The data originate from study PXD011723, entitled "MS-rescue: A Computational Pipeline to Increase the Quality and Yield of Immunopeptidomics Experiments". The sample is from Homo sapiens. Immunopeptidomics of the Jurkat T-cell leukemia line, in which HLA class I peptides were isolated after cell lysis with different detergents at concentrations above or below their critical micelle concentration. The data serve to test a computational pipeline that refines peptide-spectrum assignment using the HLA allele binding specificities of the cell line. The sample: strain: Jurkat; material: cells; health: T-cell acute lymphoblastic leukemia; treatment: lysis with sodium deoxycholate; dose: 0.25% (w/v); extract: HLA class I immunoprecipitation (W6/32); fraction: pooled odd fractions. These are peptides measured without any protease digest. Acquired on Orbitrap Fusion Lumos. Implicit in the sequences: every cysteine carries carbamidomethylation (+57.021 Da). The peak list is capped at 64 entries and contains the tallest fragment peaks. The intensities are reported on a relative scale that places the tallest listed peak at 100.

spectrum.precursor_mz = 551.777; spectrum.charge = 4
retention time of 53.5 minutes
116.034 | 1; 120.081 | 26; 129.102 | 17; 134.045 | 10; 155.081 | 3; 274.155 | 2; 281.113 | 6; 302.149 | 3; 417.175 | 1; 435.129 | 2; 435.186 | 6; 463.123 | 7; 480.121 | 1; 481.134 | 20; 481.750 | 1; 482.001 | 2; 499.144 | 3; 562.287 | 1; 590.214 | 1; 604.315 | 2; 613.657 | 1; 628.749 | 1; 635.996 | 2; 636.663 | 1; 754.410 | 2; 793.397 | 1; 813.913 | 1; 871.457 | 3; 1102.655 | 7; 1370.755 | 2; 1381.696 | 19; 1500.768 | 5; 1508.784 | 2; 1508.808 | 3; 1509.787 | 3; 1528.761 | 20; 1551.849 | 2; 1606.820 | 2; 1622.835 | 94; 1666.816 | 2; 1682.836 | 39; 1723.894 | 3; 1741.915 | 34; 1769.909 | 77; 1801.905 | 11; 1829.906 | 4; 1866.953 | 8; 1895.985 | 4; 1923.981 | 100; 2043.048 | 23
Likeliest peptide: [Acetyl]-AKPAQGAKYRGSIHDFPGFD
Reliability: probable, 90%
Close rivals: none found
Mods: acetylation on the N-terminus
Chemical formula: C100H146N28O29
Calculated monoisotopic mass: 2203.0811 Da
Backbone bonds with an ion: 7 of 19
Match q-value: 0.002
Source protein: Annexin A6 (ANXA6, P08133)
Location: 2-21
Species: Homo sapiens
Residues whose order the peaks leave open: A1-I13
Peak identities: 116.03: y(1)-H2O | 120.08: imm F | 134.05: y(1) | 155.08: PG internal | 281.11: y(2) | 302.15: FPG internal | 417.18: y(4)-H2O | 435.19: y(4) | 754.41: b(14)²⁺ | 1370.76: b(13) | 1622.84: b(15) | 1741.92: a(16) | 1769.91: b(16) | 1866.95: b(17) | 1895.99: a(18) | 1923.98: b(18)